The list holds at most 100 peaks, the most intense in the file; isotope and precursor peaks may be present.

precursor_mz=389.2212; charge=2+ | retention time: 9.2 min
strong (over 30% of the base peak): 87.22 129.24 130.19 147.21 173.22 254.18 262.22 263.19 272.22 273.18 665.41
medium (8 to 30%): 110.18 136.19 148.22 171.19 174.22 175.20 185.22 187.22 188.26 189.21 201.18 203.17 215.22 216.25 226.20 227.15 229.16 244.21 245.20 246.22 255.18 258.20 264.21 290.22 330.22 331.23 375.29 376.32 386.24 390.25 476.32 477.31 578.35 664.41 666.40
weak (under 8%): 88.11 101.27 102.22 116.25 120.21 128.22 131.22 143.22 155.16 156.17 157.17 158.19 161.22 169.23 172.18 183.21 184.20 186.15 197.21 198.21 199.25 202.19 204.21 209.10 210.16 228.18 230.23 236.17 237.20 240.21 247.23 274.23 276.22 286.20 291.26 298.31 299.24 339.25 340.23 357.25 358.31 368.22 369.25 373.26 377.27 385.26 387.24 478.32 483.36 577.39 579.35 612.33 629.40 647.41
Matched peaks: 147.21 [y1 +K], 262.22 [y2 +D], 375.29 [y3 +I], 476.32 [y4 +T], 577.39 [y5 +T], 664.41 [y6 +S], 201.18 [b2 +IS], 129.24 [y1-18], 244.21 [y2-18], 183.21 [b2-18], 385.26 [b4-18], 173.22 [a2]
Proposed sequence: ISTTIDK 0.99
Mods: none; Elemental formula: C33H60N8O13; Calculated monoisotopic mass: 776.4280 Da; Mass error: -0.2 ppm; Explained intensity: 26%; Bond coverage: 6 of 6

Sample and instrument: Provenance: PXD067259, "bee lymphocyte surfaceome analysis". The analysed material came from Apis mellifera. Sample conditions: material: hemocytes; extract: cell-surface tryptic shaving peptides. Enzyme: trypsin. The fragmentation method was HCD, and the measurements were made on Orbitrap Exploris 240. Fragment tolerance: 0.5 m/z.